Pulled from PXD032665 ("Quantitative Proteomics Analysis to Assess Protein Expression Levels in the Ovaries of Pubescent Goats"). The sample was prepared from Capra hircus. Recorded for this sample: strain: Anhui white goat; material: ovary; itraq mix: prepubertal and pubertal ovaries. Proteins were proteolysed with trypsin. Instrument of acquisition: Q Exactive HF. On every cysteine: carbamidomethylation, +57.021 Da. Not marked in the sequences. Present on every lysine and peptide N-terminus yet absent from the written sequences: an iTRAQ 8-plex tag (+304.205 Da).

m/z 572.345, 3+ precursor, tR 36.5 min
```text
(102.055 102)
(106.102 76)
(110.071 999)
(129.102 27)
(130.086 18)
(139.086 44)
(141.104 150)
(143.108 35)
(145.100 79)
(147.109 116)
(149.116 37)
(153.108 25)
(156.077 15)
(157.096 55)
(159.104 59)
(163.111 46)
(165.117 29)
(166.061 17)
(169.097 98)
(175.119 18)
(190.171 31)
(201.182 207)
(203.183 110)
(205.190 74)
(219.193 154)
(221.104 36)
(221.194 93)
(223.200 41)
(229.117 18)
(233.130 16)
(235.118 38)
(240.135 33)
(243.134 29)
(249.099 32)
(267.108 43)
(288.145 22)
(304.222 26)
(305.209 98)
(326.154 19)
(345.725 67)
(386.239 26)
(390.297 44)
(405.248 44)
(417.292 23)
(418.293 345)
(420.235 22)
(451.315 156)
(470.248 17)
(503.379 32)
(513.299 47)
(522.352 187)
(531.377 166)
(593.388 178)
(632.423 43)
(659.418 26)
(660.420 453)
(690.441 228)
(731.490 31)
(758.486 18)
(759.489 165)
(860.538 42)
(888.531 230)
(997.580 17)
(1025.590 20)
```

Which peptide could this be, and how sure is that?
LLEVEHPAAK
Reliability: secure

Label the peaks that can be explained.
110.071 = immonium H, 660.420 = b3, 418.293 = b1, 888.531 = b5, 690.441 = y4, 522.352 = y2, 593.388 = y3, 531.377 = b2, 759.489 = b4, 451.315 = y1, 102.055 = immonium E, 169.097 = internal-PA, 305.209 = intact tag, 345.725 = y4²⁺, 513.299 = b6²⁺, 390.297 = a1, 632.423 = a3, 267.108 = internal-EH, 860.538 = a5, 235.118 = internal-HP, 240.135 = internal-PAA, 249.099 = internal-EH-H2O, 503.379 = a2, 731.490 = a4, 243.134 = internal-LE, 1025.590 = b6, 229.117 = internal-EV

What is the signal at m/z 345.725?
m/z 345.725 is due to y4²⁺, that is, the last 4 residues (PAAK), charge 2+.

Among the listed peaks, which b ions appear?
b1, b2, b3, b4, b5 and b6.